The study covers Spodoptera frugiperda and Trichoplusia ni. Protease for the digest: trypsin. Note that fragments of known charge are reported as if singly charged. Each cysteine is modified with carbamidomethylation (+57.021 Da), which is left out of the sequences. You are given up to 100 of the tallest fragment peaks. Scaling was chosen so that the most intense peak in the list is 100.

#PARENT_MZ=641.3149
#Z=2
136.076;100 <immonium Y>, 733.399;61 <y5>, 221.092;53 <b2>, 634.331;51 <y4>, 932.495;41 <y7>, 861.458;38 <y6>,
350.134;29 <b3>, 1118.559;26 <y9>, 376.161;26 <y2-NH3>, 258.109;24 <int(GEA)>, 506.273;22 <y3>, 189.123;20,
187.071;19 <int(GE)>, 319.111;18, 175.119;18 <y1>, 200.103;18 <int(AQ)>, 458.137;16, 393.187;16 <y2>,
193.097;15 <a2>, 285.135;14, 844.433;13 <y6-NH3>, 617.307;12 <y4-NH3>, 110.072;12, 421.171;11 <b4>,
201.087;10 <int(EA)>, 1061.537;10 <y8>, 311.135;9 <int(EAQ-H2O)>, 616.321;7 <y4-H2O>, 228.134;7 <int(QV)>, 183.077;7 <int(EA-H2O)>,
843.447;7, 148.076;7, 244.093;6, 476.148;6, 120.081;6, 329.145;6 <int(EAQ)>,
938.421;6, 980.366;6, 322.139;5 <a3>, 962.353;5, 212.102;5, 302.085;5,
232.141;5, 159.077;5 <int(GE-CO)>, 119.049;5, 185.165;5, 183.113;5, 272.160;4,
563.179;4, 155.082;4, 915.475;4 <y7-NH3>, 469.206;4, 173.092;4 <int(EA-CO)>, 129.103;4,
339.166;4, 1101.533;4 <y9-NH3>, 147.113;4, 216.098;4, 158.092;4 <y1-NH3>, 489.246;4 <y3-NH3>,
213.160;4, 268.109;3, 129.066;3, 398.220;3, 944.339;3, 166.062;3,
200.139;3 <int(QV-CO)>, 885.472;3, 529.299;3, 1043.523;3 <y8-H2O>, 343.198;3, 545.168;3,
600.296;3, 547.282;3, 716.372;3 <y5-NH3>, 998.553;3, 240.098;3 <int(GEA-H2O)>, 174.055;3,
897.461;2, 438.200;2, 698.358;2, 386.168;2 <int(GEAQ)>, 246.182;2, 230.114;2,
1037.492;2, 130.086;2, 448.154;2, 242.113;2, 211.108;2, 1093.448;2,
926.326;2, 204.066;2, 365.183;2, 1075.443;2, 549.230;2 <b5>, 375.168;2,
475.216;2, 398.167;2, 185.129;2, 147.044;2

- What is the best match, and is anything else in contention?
  YGEAQVQIW(diox)R (confidence 90%)